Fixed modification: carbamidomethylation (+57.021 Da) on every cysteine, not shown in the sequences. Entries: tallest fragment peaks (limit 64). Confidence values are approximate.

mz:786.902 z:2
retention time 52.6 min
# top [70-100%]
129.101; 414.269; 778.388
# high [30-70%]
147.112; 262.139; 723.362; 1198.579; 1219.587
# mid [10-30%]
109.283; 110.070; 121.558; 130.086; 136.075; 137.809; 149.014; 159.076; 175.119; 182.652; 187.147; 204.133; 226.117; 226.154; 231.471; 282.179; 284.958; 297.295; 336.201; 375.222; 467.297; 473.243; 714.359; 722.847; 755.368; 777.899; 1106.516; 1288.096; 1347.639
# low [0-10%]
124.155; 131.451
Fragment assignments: 147.11 is y1 +K; 262.14 is y2 +D; 375.22 is y3 +I; 1106.52 is y10; 1219.59 is y11 +L; 1347.64 is y12 +Q; 722.85 is y13++ +P; 226.15 is b2 +KP; 467.30 is b4 +QL; 1198.58 is b11; 129.10 is y1-H2O; 130.09 is y1-NH3; 714.36 is y13-NH3++; 336.20 is b3-H2O; 723.36 is b6-H2O; 777.90 is precursor-H2O++; 778.39 is precursor-NH3++; 226.12 is internal-PQ
Sequence: KPQLCNGLATDIDK
How sure: near certain
Mods: only the fixed ones; Formula: C66H113N19O23S; Share of listed intensity explained: 66%; Measured neutral mass: 1571.789 Da; Residues whose order the peaks leave open: C5-D11

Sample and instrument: Organism: Mytilus edulis. Conditions of this sample: material: digestive gland mitochondria; extract: phosphoprotein enrichment; treatment: normoxic control. Protease for the digest: trypsin. Measurements were performed with Q Exactive as the instrument.